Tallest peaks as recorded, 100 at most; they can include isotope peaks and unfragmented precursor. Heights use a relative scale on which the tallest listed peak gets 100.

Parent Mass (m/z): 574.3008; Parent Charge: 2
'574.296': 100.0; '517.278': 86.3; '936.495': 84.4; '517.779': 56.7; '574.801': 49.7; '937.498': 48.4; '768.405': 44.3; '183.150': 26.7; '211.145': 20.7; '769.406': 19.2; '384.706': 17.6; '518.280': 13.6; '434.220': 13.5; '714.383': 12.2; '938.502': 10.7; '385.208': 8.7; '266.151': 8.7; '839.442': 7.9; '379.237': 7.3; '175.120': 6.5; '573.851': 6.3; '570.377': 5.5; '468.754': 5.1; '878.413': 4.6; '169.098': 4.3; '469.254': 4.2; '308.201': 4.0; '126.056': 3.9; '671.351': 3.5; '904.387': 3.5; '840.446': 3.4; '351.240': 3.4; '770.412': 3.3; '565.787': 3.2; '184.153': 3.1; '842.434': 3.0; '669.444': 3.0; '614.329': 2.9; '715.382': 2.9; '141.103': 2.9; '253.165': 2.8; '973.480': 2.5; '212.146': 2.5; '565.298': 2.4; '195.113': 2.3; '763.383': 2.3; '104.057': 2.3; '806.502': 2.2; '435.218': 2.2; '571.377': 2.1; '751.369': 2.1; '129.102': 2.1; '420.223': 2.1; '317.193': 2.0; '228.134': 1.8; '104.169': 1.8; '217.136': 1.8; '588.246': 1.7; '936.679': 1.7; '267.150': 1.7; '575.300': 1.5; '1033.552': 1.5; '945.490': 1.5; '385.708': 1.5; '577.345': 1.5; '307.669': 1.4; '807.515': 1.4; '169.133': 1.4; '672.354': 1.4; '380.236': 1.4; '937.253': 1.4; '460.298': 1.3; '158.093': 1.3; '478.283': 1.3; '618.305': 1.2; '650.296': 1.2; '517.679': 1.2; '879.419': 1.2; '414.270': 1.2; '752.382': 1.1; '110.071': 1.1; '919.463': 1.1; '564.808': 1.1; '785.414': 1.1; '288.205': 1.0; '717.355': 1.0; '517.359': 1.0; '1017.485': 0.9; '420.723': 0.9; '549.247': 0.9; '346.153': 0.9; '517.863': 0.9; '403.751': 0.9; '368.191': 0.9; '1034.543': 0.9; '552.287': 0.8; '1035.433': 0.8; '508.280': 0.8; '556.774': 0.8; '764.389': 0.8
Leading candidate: IRDLTDAGMR
Conf.: 90%
Molecular formula: C46H82N16O16S; Calculated mass: 1146.5815 Da; Backbone bonds with an ion: 8 of 9; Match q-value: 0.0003; From protein: UDP-glucose 6-dehydrogenase (C3Y92_12650, A0A4P6I2H5); Measured neutral mass: 1146.587 Da; Termini: one end was not made by the enzyme; Order not shown by the fragments: I1-R2
Peak labels: 175.12 (y(1)+), 434.22 (y(4)+), 549.25 (y(5)+), 650.30 (y(6)+), 763.38 (y(7)+), 878.41 (y(8)+), 714.38 (b(6)+), 785.41 (b(7)+), 842.43 (b(8)+), 973.48 (b(9)+), 158.09 (y(1)-NH3+), 346.15 (y(3)-NH3+), 1017.49 (y(9)-NH3+), 253.17 (b(2)-NH3+), 368.19 (b(3)-NH3+), 945.49 (a(9)+), 565.30 (p-H2O++), 565.79 (p-NH3++), 574.30 (p++), 574.80 (p++ iso1), 575.30 (p++ iso2), 715.38 (b(6)+ iso1), 764.39 (y(7)+ iso1), 879.42 (y(8)+ iso1)

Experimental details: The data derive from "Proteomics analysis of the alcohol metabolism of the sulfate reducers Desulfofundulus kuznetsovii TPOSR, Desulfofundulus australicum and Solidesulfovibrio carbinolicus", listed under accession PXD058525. Experimental condition: material: cells; genotype: wild type; treatment: electron donor: ethanol; dose: 20 mM; medium: sulfate basal medium with cobalt and vitamin B12; time: mid-exponential phase. Protease used: trypsin. Instrument: Orbitrap Exploris 480; fragmentation: HCD.